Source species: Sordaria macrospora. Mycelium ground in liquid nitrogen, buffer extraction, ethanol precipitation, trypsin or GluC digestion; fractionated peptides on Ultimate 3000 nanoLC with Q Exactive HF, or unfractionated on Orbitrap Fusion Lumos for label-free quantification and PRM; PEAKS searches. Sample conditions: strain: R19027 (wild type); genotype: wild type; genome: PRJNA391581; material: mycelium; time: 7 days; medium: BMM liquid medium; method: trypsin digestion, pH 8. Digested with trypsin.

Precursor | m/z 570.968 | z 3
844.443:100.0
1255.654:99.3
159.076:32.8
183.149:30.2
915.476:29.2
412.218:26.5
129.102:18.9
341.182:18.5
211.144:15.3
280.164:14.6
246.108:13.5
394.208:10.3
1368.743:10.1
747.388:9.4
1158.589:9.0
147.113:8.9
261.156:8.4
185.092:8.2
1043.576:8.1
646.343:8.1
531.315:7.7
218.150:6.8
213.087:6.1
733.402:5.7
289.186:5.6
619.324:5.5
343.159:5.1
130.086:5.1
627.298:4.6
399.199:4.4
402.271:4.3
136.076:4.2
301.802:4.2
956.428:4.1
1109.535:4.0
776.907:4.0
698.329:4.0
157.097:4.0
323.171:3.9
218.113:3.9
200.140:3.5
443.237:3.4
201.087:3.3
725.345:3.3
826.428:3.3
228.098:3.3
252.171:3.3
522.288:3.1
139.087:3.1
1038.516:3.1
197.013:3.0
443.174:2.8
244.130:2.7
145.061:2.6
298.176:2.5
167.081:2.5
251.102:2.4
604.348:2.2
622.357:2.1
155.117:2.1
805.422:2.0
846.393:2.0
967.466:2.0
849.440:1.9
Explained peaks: 147.113 (y1 +K), 218.150 (y2 +A), 289.186 (y3 +A), 402.271 (y4 +L), 531.315 (y5 +E), 646.343 (y6 +D), 747.388 (y7 +T), 844.443 (y8 +P), 915.476 (y9 +A), 1043.576 (y10 +K), 522.288 (y10^2), 1158.589 (y11 +D), 1255.654 (y12 +P), 1368.743 (y13 +L), 733.402 (y14^2 +P), 776.907 (y15^2 +S), 805.422 (y16^2 +G), 159.076 (b2 +TG), 246.108 (b3 +S), 343.159 (b4 +P), 129.102 (y1-H2O), 130.086 (y1-NH3), 200.140 (y2-H2O), 826.428 (y8-H2O), 619.324 (y12-H2O^2), 228.098 (b3-H2O), 849.440 (b9-H2O), 218.113 (a3), 145.061 (int. GS), 157.097 (int. SP-CO), 167.081 (int. SP-H2O), 183.149 (int. PL-CO), 185.092 (int. SP), 211.144 (int. PL), 213.087 (int. PD), 244.130 (int. DK), 280.164 (int. SPL-H2O), 298.176 (int. SPL), 341.182 (int. PDK), 412.218 (int. PDKA), 443.174 (int. PTDE), 622.357 (int. PLPDKA), 627.298 (int. PTDELA)
Rank 1: TGSPLPDKAPTDELAAK - 0.99
Monoisotopic mass: 1709.8836 Da; Matched intensity: 87%; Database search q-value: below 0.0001; Protein match: F-box domain-containing protein (SMACR_02533, A0A8S8ZLJ6); Protein positions: 630-646; Organism: Sordaria macrospora; Neutral mass: 1709.882 Da